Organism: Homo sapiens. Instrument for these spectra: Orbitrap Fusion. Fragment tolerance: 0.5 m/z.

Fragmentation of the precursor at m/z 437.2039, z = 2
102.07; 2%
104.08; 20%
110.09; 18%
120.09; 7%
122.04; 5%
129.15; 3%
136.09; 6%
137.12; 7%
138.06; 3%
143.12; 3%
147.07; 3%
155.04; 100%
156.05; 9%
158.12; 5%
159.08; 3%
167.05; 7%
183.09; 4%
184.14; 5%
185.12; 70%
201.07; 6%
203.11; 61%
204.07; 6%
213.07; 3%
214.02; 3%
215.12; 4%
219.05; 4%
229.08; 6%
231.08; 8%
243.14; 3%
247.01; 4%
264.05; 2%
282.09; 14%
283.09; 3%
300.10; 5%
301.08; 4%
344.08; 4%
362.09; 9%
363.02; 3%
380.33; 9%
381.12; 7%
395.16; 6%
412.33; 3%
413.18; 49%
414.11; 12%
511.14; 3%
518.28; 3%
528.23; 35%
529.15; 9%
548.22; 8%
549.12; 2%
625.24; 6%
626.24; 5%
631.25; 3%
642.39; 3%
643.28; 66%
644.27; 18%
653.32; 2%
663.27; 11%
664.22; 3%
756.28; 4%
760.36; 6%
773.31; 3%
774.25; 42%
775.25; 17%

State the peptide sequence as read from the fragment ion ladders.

The uncharged mass of the precursor at m/z 437.2039 (2+) is 872.393 Da.

y series | from C-terminus | start H2O + H+ (19.018):
y 185.12: +166.10 = a gap, not read here
y 300.10: +114.98 = D
y 413.18: +113.08 = L/I
y 528.23: +115.05 = D
y 643.28: +115.05 = D
y 774.25: +130.97 = M
The whole peptide (MH+) lies 99.15 above the last y ion, matching V

Partial sequence: VMDDLD[166.10]. I and L are not distinguished.

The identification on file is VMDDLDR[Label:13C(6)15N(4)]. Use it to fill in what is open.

Gap 166.10 -> R[Label:13C(6)15N(4)] (166.109)
Its calculated mass is 872.394 Da, and the precursor gives 872.393.

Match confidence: high
Peaks accounted for: y1 at 185.12 | y2 at 300.10 | y3 at 413.18 | y4 at 528.23 | y5 at 643.28 | y6 at 774.25 | b2 at 231.08 | y1-H2O at 167.05 | y2-H2O at 282.09 | y3-H2O at 395.16 | y5-H2O at 625.24 | y6-H2O at 756.28 | b2-H2O at 213.07 | a2 at 203.11 | M immonium at 104.08 | y3 iso1 at 414.11 | y4 iso1 at 529.15 | y5 iso1 at 644.27 | y6 iso1 at 775.25